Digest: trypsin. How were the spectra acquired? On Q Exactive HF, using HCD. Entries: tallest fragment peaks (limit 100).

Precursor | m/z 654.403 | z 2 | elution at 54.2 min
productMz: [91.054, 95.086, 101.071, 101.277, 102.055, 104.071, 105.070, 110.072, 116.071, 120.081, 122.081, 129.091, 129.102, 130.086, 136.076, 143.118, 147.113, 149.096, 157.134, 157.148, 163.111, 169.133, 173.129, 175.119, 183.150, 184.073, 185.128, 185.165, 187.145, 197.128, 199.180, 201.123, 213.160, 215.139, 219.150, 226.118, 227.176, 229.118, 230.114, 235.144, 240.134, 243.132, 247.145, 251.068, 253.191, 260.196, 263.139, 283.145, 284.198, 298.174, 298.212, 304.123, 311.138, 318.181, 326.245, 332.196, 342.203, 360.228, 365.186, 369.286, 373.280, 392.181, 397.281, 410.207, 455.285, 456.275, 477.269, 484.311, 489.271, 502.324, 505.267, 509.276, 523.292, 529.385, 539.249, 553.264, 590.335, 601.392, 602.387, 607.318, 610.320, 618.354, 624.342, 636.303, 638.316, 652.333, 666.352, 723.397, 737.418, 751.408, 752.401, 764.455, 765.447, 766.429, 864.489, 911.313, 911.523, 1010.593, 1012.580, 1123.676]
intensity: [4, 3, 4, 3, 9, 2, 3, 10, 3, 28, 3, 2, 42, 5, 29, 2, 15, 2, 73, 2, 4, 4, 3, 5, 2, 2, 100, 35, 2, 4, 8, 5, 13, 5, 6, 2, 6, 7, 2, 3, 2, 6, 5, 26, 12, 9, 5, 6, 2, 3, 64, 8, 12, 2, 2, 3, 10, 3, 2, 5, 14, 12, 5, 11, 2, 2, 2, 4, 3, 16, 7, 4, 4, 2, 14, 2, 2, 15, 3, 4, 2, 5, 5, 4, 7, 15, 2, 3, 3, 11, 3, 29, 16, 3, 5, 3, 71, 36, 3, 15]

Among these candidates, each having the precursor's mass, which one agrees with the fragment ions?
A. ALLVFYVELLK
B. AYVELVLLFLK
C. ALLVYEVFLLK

ALLVFYVELLK, listed as A.

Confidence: 99%
Fragment ions: {"imm(E)": 102.055, "imm(F)": 120.081, "y1-H2O": 129.102, "y1-NH3": 130.086, "imm(Y)": 136.076, "y1": 147.113, "a2": 157.134, "b2": 185.128, "int LV-CO": 185.165, "int LL-CO": 199.180, "int VE-CO": 201.123, "int LV": 213.160, "int EL-CO": 215.139, "int VF-CO": 219.150, "int LL": 227.176, "int VE": 229.118, "int YV-CO": 235.144, "int EL": 243.132, "int VF": 247.145, "y2": 260.196, "int YV": 263.139, "int FY-CO": 283.145, "b3": 298.212, "int FY": 311.138, "int LLV": 326.245, "int VEL": 342.203, "int LVF": 360.228, "a4": 369.286, "y3": 373.280, "int YVE": 392.181, "b4": 397.281, "int VFY": 410.207, "int VELL": 455.285, "y4-H2O": 484.311, "y4": 502.324, "int YVEL": 505.267, "int VFYV": 509.276, "int LVFY": 523.292, "int FYVE": 539.249, "y5": 601.392, "y6": 764.455, "y7": 911.523, "y8": 1010.593, "y9": 1123.676}